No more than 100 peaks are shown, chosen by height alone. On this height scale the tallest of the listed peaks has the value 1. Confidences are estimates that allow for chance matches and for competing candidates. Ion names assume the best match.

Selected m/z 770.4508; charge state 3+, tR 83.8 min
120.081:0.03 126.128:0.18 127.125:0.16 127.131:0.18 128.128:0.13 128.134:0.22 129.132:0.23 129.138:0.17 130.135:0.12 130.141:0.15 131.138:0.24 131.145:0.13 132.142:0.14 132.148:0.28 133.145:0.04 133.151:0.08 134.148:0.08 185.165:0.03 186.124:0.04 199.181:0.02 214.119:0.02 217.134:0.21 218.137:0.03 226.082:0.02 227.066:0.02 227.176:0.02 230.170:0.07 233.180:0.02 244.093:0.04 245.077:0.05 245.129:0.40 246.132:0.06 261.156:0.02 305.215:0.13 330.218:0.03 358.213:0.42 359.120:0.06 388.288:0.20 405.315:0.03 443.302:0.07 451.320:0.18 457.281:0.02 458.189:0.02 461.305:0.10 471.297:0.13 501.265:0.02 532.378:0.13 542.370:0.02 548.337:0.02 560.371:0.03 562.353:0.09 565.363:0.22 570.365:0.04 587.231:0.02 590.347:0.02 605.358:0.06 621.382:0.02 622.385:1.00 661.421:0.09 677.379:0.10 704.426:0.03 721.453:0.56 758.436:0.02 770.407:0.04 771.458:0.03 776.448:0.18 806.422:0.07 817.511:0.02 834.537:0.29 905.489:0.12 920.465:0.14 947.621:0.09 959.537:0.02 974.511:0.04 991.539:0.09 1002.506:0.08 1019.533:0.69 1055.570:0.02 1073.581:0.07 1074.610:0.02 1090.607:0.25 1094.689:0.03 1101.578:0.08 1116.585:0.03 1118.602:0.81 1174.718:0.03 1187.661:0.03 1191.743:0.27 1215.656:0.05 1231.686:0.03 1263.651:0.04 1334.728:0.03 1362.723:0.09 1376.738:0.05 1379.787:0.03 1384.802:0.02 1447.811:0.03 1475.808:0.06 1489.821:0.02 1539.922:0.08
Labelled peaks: y1 +K(+304.21) 451.320, y2 +N 565.363, y3 +G 622.385, y4 +V 721.453, y5 +L 834.537, y6 +L 947.621, y7 +F 1094.689, y8 +P 1191.743, b2 +VK(+304.21) 532.378, b3 +E 661.421, b4 +D 776.448, b5 +E 905.489, b6 +N 1019.533, b7 +V 1118.602, b8 +P 1215.656, b9 +F 1362.723, b10 +L 1475.808, y2-NH3 548.337, y3-NH3 605.358, y4-NH3 704.426, y5-NH3 817.511, y8-NH3 1174.718, b4-H2O 758.436, b6-NH3 1002.506, b6-H2O++ 501.265, b7-NH3 1101.578, a6 991.539, a7 1090.607, a8 1187.661, a9 1334.728, a10 1447.811, NV-CO internal 186.124, LL-CO internal 199.181, NV internal 214.119, PF-CO internal 217.134, EN-H2O internal 226.082, ED-H2O internal 227.066, LL internal 227.176, EN internal 244.093, ED internal 245.077, PF internal 245.129, PFL internal 358.213, DEN internal 359.120, VPFL internal 457.281, DENV internal 458.189, PFLL internal 471.297, K(+304.21)E internal 562.353, PFLLV internal 570.365, K(+304.21)ED internal 677.379, K(+304.21)EDE internal 806.422, imm(F) 120.081, tag ion 305.215, tag reporter 126.128, tag reporter 127.125, tag reporter 127.131, tag reporter 128.128, tag reporter 128.134, tag reporter 129.132, tag reporter 129.138, tag reporter 130.135, tag reporter 130.141, tag reporter 131.138, tag reporter 131.145, tag reporter 132.142, tag reporter 132.148, tag reporter 133.145, tag reporter 133.151, tag reporter 134.148, PF-CO internal isotope 218.137, PF internal isotope 246.132
First choice: VK(+304.21)EDENVPFLLVGNK(+304.21)
Probability correct: 99%
PTMs: a TMTpro tag on K2 and a TMTpro tag on K15
Precursor mass error: +0.8 ppm
Intensity explained: 88%
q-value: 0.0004
Source protein: Ras-related protein Ral-A (Rala, P63322)
Location: 114-128
Organism: Rattus norvegicus
Stretches of unproven order: V1-K2

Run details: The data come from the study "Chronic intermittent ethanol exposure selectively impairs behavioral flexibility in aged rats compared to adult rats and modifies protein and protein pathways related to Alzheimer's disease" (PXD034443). Sample from Rattus norvegicus. Recorded for this sample: material: hippocampus; time: young adult (8 weeks old at start); tmt mix: ethanol gavage and water gavage rats; fraction: 4. enzyme=trypsin. Recorded on Q Exactive HF.